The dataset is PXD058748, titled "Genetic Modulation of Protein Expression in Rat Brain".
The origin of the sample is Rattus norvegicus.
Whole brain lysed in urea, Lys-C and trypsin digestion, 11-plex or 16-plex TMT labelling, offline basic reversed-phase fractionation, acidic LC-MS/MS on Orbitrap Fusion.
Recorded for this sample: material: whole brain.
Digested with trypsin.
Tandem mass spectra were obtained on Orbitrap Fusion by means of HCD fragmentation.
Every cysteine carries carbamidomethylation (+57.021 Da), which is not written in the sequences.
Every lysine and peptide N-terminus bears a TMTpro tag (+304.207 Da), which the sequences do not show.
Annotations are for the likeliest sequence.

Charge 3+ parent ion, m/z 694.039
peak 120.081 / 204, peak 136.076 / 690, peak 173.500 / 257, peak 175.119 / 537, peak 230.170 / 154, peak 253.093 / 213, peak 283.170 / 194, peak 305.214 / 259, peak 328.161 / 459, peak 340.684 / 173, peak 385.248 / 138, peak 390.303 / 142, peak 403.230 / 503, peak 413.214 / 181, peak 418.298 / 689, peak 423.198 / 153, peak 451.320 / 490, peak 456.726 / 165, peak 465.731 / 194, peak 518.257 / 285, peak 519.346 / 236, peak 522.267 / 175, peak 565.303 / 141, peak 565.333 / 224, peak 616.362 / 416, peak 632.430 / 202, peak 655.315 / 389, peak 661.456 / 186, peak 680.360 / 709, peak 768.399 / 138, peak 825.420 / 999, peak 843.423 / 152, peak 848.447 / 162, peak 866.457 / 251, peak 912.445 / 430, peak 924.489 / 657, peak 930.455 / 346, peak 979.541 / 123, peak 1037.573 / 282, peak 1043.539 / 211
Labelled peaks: 175.119 [y1] | 403.230 [y3] | 518.257 [y4] | 655.315 [y5] | 328.161 [y5++] | 768.399 [y6] | 825.420 [y7] | 413.214 [y7++] | 924.489 [y8] | 1037.573 [y9] | 418.298 [b1] | 565.333 [b2] | 680.360 [b3] | 843.423 [b4] | 930.455 [b5] | 1043.539 [b6] | 616.362 [b3-CH4SO] | 866.457 [b5-CH4SO] | 912.445 [b5-H2O] | 979.541 [b6-CH4SO] | 390.303 [a1] | 253.093 [int(HD)] | 423.198 [int(GIHD)] | 136.076 [Y immonium] | 305.214 [intact tag]
Assignment: LM[Oxidation]DYSLLVGIHDVER
Match confidence: 99%
Runners-up: none
Chemical formula: C86[13C]7H151N21[15N]2O28S; Theoretical neutral mass: 2079.0995 Da; Share of listed intensity explained: 75%; Precursor neutral mass: 2079.095 Da; Residues whose order the peaks leave open: V13-E14